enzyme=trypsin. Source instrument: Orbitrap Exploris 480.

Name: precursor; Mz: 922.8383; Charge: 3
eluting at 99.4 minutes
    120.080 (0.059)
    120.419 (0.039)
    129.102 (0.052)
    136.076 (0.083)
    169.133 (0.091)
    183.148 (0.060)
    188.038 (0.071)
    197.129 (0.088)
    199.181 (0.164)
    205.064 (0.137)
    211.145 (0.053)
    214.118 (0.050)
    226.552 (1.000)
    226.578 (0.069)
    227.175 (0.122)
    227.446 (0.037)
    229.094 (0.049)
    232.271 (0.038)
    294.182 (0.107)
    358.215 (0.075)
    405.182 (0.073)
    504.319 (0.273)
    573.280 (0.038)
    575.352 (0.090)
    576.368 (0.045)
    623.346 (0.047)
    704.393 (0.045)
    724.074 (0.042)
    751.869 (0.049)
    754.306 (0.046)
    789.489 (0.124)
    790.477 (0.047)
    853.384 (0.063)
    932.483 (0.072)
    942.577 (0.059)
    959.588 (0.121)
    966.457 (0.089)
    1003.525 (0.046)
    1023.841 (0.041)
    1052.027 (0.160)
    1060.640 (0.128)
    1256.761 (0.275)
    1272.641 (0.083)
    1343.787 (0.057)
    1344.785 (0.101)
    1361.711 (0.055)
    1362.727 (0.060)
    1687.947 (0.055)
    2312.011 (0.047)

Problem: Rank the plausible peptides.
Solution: GM[Oxidation]VTAYDVILSGSLSPVTGLTLAPIFK - almost certain

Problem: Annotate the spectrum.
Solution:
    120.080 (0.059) immonium F
    120.419 (0.039) ?
    129.102 (0.052) y1-H2O
    136.076 (0.083) immonium Y
    169.133 (0.091) ?
    183.148 (0.060) ?
    188.038 (0.071) ?
    197.129 (0.088) ?
    199.181 (0.164) ?
    205.064 (0.137) b2
    211.145 (0.053) ?
    214.118 (0.050) ?
    226.552 (1.000) ?
    226.578 (0.069) ?
    227.175 (0.122) ?
    227.446 (0.037) ?
    229.094 (0.049) ?
    232.271 (0.038) ?
    294.182 (0.107) y2
    358.215 (0.075) int. PIF
    405.182 (0.073) b4
    504.319 (0.273) y4
    573.280 (0.038) ?
    575.352 (0.090) y5
    576.368 (0.045) ?
    623.346 (0.047) ?
    704.393 (0.045) ?
    724.074 (0.042) ?
    751.869 (0.049) ?
    754.306 (0.046) b7
    789.489 (0.124) y7
    790.477 (0.047) ?
    853.384 (0.063) b8
    932.483 (0.072) ?
    942.577 (0.059) y9-NH3
    959.588 (0.121) y9
    966.457 (0.089) b9
    1003.525 (0.046) ?
    1023.841 (0.041) ?
    1052.027 (0.160) ?
    1060.640 (0.128) y10
    1256.761 (0.275) y12
    1272.641 (0.083) ?
    1343.787 (0.057) y13
    1344.785 (0.101) ?
    1361.711 (0.055) ?
    1362.727 (0.060) ?
    1687.947 (0.055) y17
    2312.011 (0.047) ?

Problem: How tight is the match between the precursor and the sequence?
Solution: Taking 922.8381 as the calculated m/z, the error equals +0.2 ppm.

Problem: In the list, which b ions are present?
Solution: b2, b4, b7, b8 and b9.

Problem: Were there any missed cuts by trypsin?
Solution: None present.